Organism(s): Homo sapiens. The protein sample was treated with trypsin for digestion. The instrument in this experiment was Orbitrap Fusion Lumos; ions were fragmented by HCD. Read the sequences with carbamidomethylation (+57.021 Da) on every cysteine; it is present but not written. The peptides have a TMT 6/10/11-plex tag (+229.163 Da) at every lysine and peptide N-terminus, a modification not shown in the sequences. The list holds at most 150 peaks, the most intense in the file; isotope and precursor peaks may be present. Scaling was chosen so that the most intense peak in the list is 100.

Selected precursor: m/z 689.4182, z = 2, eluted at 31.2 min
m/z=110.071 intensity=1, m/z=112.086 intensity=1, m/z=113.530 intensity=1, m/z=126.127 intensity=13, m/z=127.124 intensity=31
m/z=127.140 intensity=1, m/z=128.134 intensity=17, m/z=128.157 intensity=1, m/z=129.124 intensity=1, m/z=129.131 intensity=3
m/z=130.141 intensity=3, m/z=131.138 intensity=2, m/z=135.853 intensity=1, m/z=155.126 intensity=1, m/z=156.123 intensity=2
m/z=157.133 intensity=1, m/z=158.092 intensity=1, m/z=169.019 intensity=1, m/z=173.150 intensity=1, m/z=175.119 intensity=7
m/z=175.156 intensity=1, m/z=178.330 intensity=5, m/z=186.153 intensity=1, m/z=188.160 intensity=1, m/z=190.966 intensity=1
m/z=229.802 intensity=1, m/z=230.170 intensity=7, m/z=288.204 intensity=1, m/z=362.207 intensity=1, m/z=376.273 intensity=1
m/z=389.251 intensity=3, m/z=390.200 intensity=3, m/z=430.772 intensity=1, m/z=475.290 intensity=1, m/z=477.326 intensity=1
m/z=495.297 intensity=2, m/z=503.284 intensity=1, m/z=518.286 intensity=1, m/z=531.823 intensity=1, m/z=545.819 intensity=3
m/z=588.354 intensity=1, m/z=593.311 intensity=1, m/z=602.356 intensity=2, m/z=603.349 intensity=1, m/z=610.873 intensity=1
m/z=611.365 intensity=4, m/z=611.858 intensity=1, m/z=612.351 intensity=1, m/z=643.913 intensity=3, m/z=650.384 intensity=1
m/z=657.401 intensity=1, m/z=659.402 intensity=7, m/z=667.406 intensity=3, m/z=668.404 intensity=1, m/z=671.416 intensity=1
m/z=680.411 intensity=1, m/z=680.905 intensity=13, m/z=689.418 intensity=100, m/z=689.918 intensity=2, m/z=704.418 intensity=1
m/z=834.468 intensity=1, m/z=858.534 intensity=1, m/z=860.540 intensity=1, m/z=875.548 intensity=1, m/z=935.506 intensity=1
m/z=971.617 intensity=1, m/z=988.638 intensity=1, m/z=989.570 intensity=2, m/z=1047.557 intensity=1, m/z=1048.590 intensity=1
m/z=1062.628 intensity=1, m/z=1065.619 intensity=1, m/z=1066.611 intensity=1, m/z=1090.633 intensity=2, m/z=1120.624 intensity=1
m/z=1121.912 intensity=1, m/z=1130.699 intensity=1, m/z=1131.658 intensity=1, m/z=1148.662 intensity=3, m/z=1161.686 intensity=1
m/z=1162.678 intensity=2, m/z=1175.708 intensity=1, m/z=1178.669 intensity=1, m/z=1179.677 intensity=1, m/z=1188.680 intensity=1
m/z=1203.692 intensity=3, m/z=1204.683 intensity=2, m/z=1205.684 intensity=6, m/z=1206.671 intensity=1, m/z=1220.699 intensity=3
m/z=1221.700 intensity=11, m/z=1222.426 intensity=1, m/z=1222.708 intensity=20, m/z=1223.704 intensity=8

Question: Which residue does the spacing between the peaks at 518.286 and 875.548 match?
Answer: Between the peaks lies a gap of 357.262, matching lysine (K) with a TMT 6/10/11-plex tag, for which the residue mass is 357.258.

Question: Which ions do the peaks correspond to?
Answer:
175.12: y(1)
288.20: y(2)
389.25: y(3)
518.29: y(4)
875.55: y(5)
988.64: y(6)
390.20: b(1)
503.28: b(2)
860.54: b(3)
989.57: b(4)
495.30: b(4)++
1090.63: b(5)
545.82: b(5)++
602.36: b(6)++
158.09: y(1)-NH3
858.53: y(5)-NH3
971.62: y(6)-NH3
362.21: a(1)
475.29: a(2)
680.41: precursor-H2O++
680.91: precursor-NH3++
689.42: precursor++
588.35: int KET
112.09: Imm-R-NH3
230.17: intact tag
126.13: reporter ion
127.12: reporter ion
128.13: reporter ion
129.13: reporter ion
130.14: reporter ion
131.14: reporter ion
689.92: precursor++ isotope

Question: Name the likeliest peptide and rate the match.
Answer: CIKETLR
Posterior probability: 99%
Other possibilities: none